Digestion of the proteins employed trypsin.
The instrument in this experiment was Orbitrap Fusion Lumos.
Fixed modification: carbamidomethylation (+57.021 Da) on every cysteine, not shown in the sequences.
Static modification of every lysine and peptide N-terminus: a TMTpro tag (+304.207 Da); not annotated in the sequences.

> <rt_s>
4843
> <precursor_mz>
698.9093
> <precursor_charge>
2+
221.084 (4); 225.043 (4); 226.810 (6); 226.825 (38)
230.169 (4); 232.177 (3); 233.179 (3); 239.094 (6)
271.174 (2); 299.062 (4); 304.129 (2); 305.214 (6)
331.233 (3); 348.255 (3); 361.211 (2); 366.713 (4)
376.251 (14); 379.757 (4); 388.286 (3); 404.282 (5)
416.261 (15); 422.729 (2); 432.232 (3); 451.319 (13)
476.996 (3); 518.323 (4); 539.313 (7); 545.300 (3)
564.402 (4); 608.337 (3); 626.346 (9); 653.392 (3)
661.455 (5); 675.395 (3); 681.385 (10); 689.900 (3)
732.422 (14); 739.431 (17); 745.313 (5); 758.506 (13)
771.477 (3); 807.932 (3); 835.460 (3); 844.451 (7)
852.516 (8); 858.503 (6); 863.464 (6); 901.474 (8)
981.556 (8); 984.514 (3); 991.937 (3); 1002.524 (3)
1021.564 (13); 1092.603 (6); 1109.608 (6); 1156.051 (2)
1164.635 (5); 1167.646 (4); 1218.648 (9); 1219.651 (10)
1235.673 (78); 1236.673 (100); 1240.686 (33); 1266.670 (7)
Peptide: AYSLLEQLR
Est. probability: 0.99
Mods: only the fixed ones
Chemical formula: C57[13C]7H106N14[15N]2O18
Explained intensity: 22%
Bond coverage: 7 of 8
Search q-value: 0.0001
Observed mass: 1395.804 Da
Residues whose order the peaks leave open: L8-R9
Assignments: y3 +QLR at 416.261, y4 +E at 545.300, y6 +LL at 771.477, y7 +S at 858.503, y8 +Y at 1021.564, b1 +A at 376.251, b2 +Y at 539.313, b3 +S at 626.346, b4 +L at 739.431, b5 +L at 852.516, b6 +E at 981.556, b7 +Q at 1109.608, y2-NH3 at 271.174, b3-H2O at 608.337, a1 at 348.255, precursor-H2O²⁺ at 689.900, whole tag at 305.214